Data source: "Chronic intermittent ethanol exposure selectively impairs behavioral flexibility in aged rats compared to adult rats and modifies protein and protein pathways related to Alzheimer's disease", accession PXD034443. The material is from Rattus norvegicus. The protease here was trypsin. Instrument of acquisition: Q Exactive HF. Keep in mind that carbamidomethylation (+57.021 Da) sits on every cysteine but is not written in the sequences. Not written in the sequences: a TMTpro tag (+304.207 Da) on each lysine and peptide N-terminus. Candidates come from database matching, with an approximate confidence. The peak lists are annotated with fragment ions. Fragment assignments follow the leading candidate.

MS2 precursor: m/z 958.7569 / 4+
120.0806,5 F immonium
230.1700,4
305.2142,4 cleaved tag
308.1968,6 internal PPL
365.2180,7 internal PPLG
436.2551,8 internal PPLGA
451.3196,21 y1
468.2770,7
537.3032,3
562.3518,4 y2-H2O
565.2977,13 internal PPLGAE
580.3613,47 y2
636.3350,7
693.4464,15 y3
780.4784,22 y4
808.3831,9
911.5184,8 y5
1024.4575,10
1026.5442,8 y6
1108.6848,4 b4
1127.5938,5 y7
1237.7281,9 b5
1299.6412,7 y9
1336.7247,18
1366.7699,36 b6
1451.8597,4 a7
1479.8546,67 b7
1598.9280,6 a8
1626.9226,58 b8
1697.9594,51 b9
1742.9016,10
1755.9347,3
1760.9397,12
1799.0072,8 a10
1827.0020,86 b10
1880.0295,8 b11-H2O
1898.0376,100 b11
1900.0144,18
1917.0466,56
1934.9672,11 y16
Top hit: KEELEELFAEAPPLGAEAGDTDMSIEK (firm)
Mass error: +0.7 ppm
Matched intensity: 80%
Bond coverage: 16 of 26
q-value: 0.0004
Neutral mass: 3830.998 Da